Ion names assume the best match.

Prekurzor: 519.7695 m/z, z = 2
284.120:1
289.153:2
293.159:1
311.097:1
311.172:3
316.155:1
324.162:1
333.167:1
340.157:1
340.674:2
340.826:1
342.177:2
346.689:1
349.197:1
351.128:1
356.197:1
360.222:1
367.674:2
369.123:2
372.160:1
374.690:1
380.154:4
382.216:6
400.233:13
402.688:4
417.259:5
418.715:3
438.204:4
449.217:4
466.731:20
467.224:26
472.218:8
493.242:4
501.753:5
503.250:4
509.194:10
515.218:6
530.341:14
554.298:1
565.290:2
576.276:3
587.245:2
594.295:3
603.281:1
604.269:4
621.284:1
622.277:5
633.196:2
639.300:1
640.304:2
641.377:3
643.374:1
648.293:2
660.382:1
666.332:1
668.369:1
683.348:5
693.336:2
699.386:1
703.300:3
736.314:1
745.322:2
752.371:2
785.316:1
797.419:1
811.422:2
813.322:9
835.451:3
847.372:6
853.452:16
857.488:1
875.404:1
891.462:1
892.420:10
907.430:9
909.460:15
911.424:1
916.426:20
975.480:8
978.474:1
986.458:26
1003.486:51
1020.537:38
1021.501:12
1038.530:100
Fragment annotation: y5-H2O++ = 333.167; y5++ = 342.177; b4 = 356.197; y3-NH3 = 400.233; y3 = 417.259; y7-NH3++ = 418.715; b8-NH3++ = 438.204; b5 = 509.194; y4 = 530.341; b6-H2O = 604.269; b6 = 622.277; y5 = 683.348; b7 = 736.314; y7-H2O = 835.451; y7 = 853.452; b8-NH3 = 875.404; b8 = 892.420; parent = 1038.530
Top candidate: ANGIELNRK plus an aluminium ion in place of three protons (+23.958 Da), site not determined (90%)
Neutral mass: 1037.524 Da

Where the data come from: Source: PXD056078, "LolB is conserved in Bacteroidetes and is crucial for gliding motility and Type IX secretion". Organism of origin: Flavobacterium johnsoniae. Proteolytic enzyme: trypsin. What were the spectra measured on? timsTOF Pro.